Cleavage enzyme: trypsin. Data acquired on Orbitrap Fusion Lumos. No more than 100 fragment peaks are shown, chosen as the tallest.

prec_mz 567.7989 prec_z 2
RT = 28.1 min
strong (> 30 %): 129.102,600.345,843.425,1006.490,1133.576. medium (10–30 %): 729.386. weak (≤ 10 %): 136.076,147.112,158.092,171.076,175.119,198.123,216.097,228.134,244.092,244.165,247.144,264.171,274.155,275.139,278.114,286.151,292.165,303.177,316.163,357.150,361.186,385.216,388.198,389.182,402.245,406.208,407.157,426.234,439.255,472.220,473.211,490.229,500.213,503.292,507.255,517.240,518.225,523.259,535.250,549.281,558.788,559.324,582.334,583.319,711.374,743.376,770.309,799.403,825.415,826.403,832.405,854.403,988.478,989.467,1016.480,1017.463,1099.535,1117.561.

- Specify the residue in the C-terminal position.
  Arginine, i.e. R.

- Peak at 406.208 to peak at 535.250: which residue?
  The two peaks differ by 129.042; this matches glutamate (E), residue mass 129.043.

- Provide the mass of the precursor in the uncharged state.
  1133.583 Da = 2 × (m/z − 1.00728).

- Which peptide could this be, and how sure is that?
  KYNEPTVQR - secure

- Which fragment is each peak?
    175.119 y1
  303.177 y2
  402.245 y3
  503.292 y4
  600.345 y5
  729.386 y6
  843.425 y7
  1006.490 y8
  292.165 b2
  406.208 b3
  535.250 b4
  158.092 y1-17
  286.151 y2-17
  385.216 y3-17
  582.334 y5-18
  583.319 y5-17
  711.374 y6-18
  825.415 y7-18
  826.403 y7-17
  988.478 y8-18
  989.467 y8-17
  274.155 b2-18
  275.139 b2-17
  388.198 b3-18
  389.182 b3-17
  517.240 b4-18
  518.225 b4-17
  264.171 a2
  507.255 a4
  558.788 parent-18(2+)
  216.097 internal-NE-28
  228.134 internal-VQ
  244.092 internal-NE
  278.114 internal-YN
  407.157 internal-YNE
  426.234 internal-PTVQ
  136.076 imm. Y